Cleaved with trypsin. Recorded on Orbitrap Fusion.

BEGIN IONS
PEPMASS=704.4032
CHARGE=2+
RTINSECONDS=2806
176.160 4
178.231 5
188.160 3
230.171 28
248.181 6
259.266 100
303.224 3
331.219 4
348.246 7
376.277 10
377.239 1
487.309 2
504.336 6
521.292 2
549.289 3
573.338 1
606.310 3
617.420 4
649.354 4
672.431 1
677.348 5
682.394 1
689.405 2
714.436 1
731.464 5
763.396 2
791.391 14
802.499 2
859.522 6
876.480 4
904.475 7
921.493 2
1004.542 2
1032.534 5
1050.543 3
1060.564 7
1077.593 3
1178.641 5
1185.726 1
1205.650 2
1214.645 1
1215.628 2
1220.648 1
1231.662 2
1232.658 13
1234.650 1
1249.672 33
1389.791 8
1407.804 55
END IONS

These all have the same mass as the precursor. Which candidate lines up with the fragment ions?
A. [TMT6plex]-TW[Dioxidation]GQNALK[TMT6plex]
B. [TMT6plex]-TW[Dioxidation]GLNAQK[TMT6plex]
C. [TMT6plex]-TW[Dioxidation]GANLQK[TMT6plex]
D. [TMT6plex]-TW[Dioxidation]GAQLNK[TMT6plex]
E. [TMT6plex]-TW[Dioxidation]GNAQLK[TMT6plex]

Option C.

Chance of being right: 90%
Assigned peaks: p (1407.804), whole tag (230.171), b5 (791.391), y1 (376.277), y7-NH3 (1060.564), b6 (904.475), y2 (504.336), y6 (859.522), b7 (1032.534), b4 (677.348), y4 (731.464), b1 (331.219), y3 (617.420), a4 (649.354), a6 (876.480), a1 (303.224), b2 (549.289), b3 (606.310), y7 (1077.593), a5 (763.396), y5 (802.499), a7 (1004.542), a2 (521.292), y2-NH3 (487.309), y4-NH3 (714.436)